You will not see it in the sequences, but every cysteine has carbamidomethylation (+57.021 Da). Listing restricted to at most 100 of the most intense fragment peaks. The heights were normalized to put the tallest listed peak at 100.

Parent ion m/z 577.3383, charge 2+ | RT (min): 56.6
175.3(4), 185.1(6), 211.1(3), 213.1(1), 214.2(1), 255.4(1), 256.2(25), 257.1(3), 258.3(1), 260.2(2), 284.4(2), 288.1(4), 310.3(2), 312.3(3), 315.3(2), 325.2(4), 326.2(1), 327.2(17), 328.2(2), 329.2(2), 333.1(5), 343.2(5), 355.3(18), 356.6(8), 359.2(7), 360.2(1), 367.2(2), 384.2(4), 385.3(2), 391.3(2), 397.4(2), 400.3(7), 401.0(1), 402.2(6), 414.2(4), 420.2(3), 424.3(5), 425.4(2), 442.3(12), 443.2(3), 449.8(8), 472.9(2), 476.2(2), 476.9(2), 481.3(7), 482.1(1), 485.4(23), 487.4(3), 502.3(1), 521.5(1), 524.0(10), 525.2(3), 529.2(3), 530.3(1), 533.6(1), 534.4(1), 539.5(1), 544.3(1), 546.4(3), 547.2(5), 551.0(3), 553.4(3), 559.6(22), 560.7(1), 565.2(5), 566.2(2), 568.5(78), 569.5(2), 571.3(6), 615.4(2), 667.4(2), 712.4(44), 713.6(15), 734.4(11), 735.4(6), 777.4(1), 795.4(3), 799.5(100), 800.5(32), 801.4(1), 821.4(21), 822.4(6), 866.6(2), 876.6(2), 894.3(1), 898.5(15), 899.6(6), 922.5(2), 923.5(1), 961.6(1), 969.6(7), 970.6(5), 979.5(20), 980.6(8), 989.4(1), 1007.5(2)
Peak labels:
  175.3 y1
  185.1 b2
  256.2 b3
  288.1 y2
  327.2 a4
  355.3 b4
  359.2 y3
  360.2 y3 13C
  400.3 y7^2
  414.2 a5
  424.3 b5-18
  442.3 b5
  443.2 b5 13C
  449.8 y8^2
  485.4 y9^2
  487.4 y4
  568.5 p-18^2
  712.4 y6
  713.6 y6 13C
  795.4 b8
  799.5 y7
  800.5 y7 13C
  866.6 b9
  898.5 y8
  899.6 y8 13C
  969.6 y9
  970.6 y9 13C
  979.5 b10
  980.6 b10 13C
Peptide: ALAVSPQQAIR (almost certain, 99%)
Modifications: none
Elemental formula: C50H88N16O15
Theoretical neutral mass: 1152.6615 Da
From protein: Spore germination protein (HNR31_003768, A0A7V9ZAC4)
Protein positions: 338-348
Measured neutral mass: 1152.662 Da
Specificity: one end was not made by the enzyme
Residues whose order the peaks leave open: A1-L2, P6-Q7

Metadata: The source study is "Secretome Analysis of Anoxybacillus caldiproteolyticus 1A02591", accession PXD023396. Species: Thermaerobacillus caldiproteolyticus. Sample conditions: strain: 1A02591; material: culture supernatant (secretome); medium: casein medium (0.3% casein, 0.2% yeast extract, artificial seawater, pH 7.5); time: 12 h growth at 55°C; extract: TCA/acetone precipitated proteins, trypsin digest; genome: JAEILW000000000. Cleaved with trypsin. These are CID spectra acquired on LTQ Orbitrap Elite. The fragment scans are low resolution (about ±0.5 m/z).